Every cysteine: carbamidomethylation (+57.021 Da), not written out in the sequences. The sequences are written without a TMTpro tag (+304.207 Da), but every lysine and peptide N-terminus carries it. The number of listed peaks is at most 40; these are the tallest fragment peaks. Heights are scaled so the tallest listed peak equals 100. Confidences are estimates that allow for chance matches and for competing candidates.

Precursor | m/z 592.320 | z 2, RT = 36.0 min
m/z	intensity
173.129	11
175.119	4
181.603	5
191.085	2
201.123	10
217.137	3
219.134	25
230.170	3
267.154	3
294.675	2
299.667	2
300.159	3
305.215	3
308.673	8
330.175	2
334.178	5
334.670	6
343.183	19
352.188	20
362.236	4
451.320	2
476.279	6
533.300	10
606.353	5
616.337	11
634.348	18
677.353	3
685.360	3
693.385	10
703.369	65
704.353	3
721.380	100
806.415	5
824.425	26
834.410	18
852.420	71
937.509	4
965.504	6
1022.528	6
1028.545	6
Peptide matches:
1. GNGTSMISL: 0.99
Modifications: only the fixed ones | Formula: C43[13C]7H87N11[15N]2O17S | Calculated mass: 1182.6239 Da | Backbone bonds with an ion: 7 of 8 | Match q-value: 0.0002 | Protein: Eukaryotic peptide chain release factor subunit 1 (Etf1, Q8BWY3) | Protein positions: 29-37 | Termini: one end was not made by the enzyme | Order not fixed by the main ion series: S8-L9
Fragment ions: {"y2-H2O": 201.123, "y2": 219.134, "cleaved tag": 305.215, "b1": 362.236, "b2": 476.279, "b3": 533.300, "a4": 606.353, "b4-H2O": 616.337, "b4": 634.348, "a5": 693.385, "b5-H2O": 703.369, "b5-NH3": 704.353, "b5": 721.380, "a6": 824.425, "b6-H2O": 834.410, "b6": 852.420, "a7": 937.509, "b7": 965.504}

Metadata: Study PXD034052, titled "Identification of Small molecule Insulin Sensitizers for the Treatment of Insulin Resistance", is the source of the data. The sample was sourced from Mus musculus. Recorded for this sample: multiplex: pooled TMTpro-16plex channels of mixed experimental conditions. The protease here was trypsin. Which instrument and fragmentation? Orbitrap Eclipse and HCD.